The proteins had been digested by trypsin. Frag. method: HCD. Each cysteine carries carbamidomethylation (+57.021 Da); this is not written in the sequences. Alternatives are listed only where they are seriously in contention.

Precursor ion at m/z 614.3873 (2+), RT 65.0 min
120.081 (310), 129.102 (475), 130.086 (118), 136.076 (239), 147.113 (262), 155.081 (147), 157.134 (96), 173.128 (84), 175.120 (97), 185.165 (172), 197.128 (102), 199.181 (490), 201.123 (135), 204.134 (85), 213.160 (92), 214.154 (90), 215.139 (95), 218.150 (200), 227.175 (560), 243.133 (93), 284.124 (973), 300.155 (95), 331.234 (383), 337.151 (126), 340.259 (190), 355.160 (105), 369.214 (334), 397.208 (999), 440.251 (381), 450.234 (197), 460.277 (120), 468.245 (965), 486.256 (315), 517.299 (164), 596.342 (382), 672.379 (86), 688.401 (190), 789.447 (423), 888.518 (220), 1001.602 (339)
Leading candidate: IILVTGGTGLVGK
Assignment confidence: 99%
Formula: C56H102N14O16; Calculated mass: 1226.7598 Da; Error: +0.2 ppm; Share of listed intensity explained: 31%; Bonds covered: 6 of 12; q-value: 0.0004; Neutral mass: 1226.760 Da; Residues the ladder does not order: G6-V11
Matched peaks: y1 = 147.113, y2 = 204.134, y8 = 688.401, y9 = 789.447, y10 = 888.518, y11 = 1001.602, b2 = 227.175, b3 = 340.259, y1-H2O = 129.102, y1-NH3 = 130.086, a2 = 199.181